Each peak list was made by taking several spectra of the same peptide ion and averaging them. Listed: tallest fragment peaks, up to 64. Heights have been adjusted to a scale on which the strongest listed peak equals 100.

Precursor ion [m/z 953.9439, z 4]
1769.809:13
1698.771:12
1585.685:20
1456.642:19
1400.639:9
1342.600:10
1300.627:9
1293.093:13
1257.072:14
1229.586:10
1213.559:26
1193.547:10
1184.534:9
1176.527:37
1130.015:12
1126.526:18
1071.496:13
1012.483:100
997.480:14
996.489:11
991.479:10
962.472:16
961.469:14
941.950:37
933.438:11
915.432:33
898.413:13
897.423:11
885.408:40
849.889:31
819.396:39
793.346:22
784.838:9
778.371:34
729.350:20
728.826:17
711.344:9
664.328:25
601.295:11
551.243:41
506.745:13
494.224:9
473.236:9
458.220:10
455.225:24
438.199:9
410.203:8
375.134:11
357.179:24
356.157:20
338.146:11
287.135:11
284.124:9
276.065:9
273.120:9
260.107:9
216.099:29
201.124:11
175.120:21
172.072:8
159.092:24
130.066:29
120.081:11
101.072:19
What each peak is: 101.072 = imm Q | 159.092 = imm W | 172.072 = b2 | 175.120 = y1 | 201.124 = internal-TV | 216.099 = internal-SQ | 260.107 = internal-C[Carbamidomethyl]V | 273.120 = b3 | 276.065 = internal-DC[Carbamidomethyl] | 287.135 = internal-SQA | 356.157 = b4-H2O | 357.179 = internal-LEN | 375.134 = internal-DC[Carbamidomethyl]V | 455.225 = b5-H2O | 458.220 = y8 2+ | 473.236 = b5 | 494.224 = y4 | 506.745 = y9 2+ | 551.243 = y5 | 601.295 = b6 | 664.328 = y6 | 711.344 = b7-H2O | 728.826 = y13 2+ | 729.350 = b7 | 778.371 = y7 | 784.838 = y14-NH3 2+ | 793.346 = y14 2+ | 849.889 = y15 2+ | 885.408 = y16 2+ | 897.423 = b8-H2O | 898.413 = b8-NH3 | 915.432 = b8 | 933.438 = y17-NH3 2+ | 941.950 = y17 2+ | 991.479 = y18 2+ | 996.489 = b9-H2O | 997.480 = b9-NH3 | 1012.483 = y9 | 1071.496 = y19 2+ | 1126.526 = y10 | 1184.534 = y21-NH3 2+ | 1213.559 = y11 | 1229.586 = b11 | 1257.072 = y23 2+ | 1300.627 = b12 | 1342.600 = y12 | 1456.642 = y13 | 1585.685 = y14 | 1698.771 = y15 | 1769.809 = y16
Suggested sequence: NGTTVQQWVSQAGAQDC[Carbamidomethyl]VLALENESNPHNLGGMMR (confidence 99%)
Calculated monoisotopic mass: 3811.7465 Da; Intensity explained: 81%; Taxon: Escherichia coli

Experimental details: Sample: Escherichia coli. Ions fragmented via HCD.